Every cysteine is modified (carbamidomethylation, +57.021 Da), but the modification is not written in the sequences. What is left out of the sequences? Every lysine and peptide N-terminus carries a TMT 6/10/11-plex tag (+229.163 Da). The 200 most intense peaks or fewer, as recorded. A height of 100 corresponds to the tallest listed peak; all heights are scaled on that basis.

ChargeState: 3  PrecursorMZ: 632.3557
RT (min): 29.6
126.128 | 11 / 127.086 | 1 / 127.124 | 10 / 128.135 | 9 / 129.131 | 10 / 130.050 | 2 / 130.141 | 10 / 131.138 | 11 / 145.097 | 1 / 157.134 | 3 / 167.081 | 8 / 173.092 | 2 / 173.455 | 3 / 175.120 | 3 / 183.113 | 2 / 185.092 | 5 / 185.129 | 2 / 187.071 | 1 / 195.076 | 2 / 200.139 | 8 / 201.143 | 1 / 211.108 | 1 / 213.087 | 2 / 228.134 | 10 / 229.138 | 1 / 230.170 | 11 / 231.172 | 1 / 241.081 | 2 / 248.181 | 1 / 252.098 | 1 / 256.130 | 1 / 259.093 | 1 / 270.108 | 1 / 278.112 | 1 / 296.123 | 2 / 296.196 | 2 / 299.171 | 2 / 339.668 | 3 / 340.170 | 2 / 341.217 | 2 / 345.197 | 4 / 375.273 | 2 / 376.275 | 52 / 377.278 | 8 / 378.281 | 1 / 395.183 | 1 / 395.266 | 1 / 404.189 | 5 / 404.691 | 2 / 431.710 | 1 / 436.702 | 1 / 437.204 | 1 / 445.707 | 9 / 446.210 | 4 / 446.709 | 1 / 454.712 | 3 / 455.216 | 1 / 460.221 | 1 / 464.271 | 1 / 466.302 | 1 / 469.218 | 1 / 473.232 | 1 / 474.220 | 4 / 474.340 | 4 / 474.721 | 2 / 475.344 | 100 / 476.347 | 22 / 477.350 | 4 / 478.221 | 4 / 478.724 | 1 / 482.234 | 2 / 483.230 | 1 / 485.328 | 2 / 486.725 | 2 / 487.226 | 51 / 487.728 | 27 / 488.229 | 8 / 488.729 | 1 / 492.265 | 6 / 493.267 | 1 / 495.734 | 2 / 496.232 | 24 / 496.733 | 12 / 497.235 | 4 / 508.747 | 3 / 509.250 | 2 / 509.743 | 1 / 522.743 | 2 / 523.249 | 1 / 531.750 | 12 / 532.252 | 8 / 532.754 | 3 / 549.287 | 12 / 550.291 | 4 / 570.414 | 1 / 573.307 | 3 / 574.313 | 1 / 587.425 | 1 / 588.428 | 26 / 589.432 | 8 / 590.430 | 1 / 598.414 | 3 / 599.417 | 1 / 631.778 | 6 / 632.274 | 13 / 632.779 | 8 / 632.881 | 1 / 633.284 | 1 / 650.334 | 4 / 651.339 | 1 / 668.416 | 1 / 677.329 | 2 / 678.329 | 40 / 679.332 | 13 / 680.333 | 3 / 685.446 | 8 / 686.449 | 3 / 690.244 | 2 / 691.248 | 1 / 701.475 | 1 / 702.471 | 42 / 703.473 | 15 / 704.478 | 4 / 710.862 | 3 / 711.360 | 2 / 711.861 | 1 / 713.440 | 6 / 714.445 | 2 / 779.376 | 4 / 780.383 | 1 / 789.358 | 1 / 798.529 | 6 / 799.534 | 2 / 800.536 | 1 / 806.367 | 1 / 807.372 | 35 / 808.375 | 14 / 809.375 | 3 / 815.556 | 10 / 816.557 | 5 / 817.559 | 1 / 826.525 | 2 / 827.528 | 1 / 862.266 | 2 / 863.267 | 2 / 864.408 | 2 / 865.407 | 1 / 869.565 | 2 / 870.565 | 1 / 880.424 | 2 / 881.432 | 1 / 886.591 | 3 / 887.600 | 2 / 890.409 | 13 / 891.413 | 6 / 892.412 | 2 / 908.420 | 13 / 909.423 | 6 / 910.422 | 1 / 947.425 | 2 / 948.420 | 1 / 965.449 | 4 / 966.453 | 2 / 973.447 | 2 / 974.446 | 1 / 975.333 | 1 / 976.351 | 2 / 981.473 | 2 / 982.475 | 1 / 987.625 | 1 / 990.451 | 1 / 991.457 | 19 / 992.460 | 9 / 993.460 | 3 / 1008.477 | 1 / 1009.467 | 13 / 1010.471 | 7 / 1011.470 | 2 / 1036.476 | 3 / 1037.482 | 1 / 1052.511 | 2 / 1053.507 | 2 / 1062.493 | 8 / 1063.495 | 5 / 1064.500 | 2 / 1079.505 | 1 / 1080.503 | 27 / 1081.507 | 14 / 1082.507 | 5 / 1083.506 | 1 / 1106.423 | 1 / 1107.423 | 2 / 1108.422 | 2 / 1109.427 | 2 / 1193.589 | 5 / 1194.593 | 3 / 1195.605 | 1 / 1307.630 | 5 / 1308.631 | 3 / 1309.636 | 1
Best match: DFGEETTALNIVK (secure, 99%)
Mass error: -0.0 ppm
Intensity explained: 68%
Cleavages seen: 12 of 12
Protein: Small ribosomal subunit protein eS12y (RPS12C, Q9SKZ3)
Peak assignments: 126.128 is reporter, 127.124 is reporter, 128.135 is reporter, 129.131 is reporter, 130.141 is reporter, 131.138 is reporter, 145.097 is TA-CO internal, 157.134 is AL-CO internal, 173.092 is TA internal, 185.129 is AL internal, 187.071 is GE internal, 200.139 is LN-CO internal, 201.143 is LN-CO internal isotope, 228.134 is LN internal, 229.138 is LN internal isotope, 230.170 is tag ion, 231.172 is tag ion isotope, 241.081 is EE-H2O internal, 259.093 is EE internal, 299.171 is ALN internal, 341.217 is LNI internal, 345.197 is b1, 376.275 is y1, 377.278 is y1 isotope, 378.281 is y1 2nd isotope, 464.271 is a2, 475.344 is y2, 476.347 is y2 isotope, 477.350 is y2 2nd isotope, 492.265 is b2, 493.267 is b2 isotope, 549.287 is b3, 550.291 is b3 isotope, 570.414 is y3-H2O, 588.428 is y3, 589.432 is y3 isotope, 590.430 is y3 2nd isotope, 650.334 is a4, 651.339 is a4 isotope, 678.329 is b4, 679.332 is b4 isotope, 680.333 is b4 2nd isotope, 685.446 is y4-NH3, 686.449 is y4-NH3 isotope, 702.471 is y4, 703.473 is y4 isotope, 704.478 is y4 2nd isotope, 779.376 is a5, 780.383 is a5 isotope, 789.358 is b5-H2O, 798.529 is y5-NH3, 799.534 is y5-NH3 isotope, 800.536 is y5-NH3 2nd isotope, 807.372 is b5, 808.375 is b5 isotope, 809.375 is b5 2nd isotope, 815.556 is y5, 816.557 is y5 isotope, 817.559 is y5 2nd isotope, 869.565 is y6-NH3, 870.565 is y6-NH3 isotope, 880.424 is a6, 881.432 is a6 isotope, 886.591 is y6, 887.600 is y6 isotope, 890.409 is b6-H2O, 891.413 is b6-H2O isotope, 892.412 is b6-H2O 2nd isotope, 908.420 is b6, 909.423 is b6 isotope, 910.422 is b6 2nd isotope, 981.473 is a7, 982.475 is a7 isotope, 991.457 is b7-H2O, 992.460 is b7-H2O isotope, 993.460 is b7-H2O 2nd isotope, 1009.467 is b7, 1010.471 is b7 isotope, 1011.470 is b7 2nd isotope, 1052.511 is a8, 1053.507 is a8 isotope, 1062.493 is b8-H2O, 1063.495 is b8-H2O isotope, 1064.500 is b8-H2O 2nd isotope, 1080.503 is b8, 1081.507 is b8 isotope, 1082.507 is b8 2nd isotope, 1083.506 is b8 3rd isotope, 1193.589 is b9, 1194.593 is b9 isotope, 1195.605 is b9 2nd isotope, 1307.630 is b10, 1308.631 is b10 isotope, 1309.636 is b10 2nd isotope

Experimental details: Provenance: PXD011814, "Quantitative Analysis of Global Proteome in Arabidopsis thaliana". Taxon: Arabidopsis thaliana. The sample: material: seedling. The proteins underwent trypsin digestion. The instrument in this experiment was Q Exactive; ions were fragmented by HCD.